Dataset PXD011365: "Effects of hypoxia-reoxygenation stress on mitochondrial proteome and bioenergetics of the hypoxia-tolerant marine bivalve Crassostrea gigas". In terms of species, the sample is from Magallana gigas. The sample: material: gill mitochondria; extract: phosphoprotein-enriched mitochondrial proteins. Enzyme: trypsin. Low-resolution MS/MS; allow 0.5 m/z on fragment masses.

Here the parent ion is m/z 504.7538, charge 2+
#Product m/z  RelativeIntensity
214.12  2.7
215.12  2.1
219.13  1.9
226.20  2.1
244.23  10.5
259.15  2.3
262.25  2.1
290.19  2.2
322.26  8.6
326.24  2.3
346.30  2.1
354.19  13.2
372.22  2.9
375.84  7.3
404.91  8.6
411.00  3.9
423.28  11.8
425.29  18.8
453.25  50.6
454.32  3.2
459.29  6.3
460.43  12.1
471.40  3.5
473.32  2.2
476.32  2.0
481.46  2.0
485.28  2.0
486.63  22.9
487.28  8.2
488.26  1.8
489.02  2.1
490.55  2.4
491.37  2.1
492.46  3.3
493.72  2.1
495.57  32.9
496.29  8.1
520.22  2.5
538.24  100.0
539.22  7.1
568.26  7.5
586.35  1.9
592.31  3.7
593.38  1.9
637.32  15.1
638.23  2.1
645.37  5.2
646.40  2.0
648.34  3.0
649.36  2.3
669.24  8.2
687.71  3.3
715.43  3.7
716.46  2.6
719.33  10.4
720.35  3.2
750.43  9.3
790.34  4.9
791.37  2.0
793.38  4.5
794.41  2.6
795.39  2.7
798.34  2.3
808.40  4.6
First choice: EELVDTFR (prob. 0.99)
Chemical formula: C44H69N11O16; Matched intensity: 57%; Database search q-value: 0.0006; Residues the ladder does not order: F7-R8
Peaks accounted for:
322.26	y2+
423.28	y3+
538.24	y4+
637.32	y5+
750.43	y6+
259.15	b2+
372.22	b3+
471.40	b4+
586.35	b5+
520.22	y4-H2O+
354.19	b3-H2O+
453.25	b4-H2O+
568.26	b5-H2O+
669.24	b6-H2O+
495.57	precursor-H2O++
454.32	b4-H2O+ M+1
539.22	y4+ M+1
638.23	y5+ M+1